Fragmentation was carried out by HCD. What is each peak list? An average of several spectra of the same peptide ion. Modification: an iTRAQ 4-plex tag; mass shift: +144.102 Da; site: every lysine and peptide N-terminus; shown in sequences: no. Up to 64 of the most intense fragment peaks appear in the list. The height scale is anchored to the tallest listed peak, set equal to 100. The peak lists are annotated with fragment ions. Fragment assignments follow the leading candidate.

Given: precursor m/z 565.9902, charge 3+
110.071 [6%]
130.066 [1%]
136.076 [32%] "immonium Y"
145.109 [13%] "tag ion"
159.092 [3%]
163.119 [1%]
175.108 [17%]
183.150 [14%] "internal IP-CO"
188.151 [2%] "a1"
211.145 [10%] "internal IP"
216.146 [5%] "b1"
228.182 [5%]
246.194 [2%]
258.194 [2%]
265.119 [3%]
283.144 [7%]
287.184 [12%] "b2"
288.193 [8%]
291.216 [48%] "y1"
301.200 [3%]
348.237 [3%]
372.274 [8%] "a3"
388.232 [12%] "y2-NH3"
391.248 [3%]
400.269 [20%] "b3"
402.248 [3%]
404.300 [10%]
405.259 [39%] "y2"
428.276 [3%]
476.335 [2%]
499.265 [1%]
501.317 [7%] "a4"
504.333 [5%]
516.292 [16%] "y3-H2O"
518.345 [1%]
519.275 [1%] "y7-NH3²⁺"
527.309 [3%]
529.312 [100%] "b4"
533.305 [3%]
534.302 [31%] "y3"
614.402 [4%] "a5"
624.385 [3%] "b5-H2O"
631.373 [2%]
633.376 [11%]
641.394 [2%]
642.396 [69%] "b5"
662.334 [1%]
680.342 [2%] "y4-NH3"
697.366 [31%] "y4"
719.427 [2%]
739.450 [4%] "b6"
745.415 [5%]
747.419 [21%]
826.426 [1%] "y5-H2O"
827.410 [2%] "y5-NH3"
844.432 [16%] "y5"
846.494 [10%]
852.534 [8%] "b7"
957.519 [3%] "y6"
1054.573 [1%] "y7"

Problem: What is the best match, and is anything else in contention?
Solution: AALEIPLFYENK [confident]

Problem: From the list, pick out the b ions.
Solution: b1, b2, b3, b4, b5, b6 and b7.

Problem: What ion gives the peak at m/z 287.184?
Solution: m/z 287.184, ion b2, the first 2 residues (AA), charge 1+.